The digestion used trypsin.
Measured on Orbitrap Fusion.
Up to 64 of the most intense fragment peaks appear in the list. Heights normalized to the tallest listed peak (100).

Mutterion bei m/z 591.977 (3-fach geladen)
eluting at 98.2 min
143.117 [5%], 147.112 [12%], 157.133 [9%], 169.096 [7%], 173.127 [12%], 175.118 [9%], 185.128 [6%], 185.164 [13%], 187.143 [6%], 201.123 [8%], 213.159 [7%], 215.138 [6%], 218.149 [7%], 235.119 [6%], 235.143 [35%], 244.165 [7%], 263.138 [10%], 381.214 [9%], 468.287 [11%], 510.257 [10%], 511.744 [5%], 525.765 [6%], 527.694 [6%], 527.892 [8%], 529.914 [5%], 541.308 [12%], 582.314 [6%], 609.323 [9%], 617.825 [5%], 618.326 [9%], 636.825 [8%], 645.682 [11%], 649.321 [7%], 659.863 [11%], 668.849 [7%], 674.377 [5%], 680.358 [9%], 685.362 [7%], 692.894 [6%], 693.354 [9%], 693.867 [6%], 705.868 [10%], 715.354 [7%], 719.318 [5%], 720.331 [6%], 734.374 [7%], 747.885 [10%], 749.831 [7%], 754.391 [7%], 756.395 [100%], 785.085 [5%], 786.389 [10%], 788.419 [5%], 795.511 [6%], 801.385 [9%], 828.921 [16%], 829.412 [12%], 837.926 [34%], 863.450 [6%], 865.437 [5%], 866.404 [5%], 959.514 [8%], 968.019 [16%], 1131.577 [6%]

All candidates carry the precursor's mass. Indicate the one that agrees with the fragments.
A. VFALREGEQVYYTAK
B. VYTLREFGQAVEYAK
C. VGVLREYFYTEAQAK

Final answer: B, VYTLREFGQAVEYAK.

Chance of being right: 0.99
Interpreted peaks: y1 = 147.112 | internal-TL-CO = 187.143 | y2-NH3 = 201.123 | internal-TL = 215.138 | y2 = 218.149 | a2 = 235.143 | b2 = 263.138 | y3 = 381.214 | y4 = 510.257 | y5 = 609.323 | y11++ = 649.321 | y6 = 680.358 | y12++ = 705.868 | y13-NH3++ = 747.885 | y13++ = 756.395 | y14-H2O++ = 828.921 | y14-NH3++ = 829.412 | y14++ = 837.926 | y8 = 865.437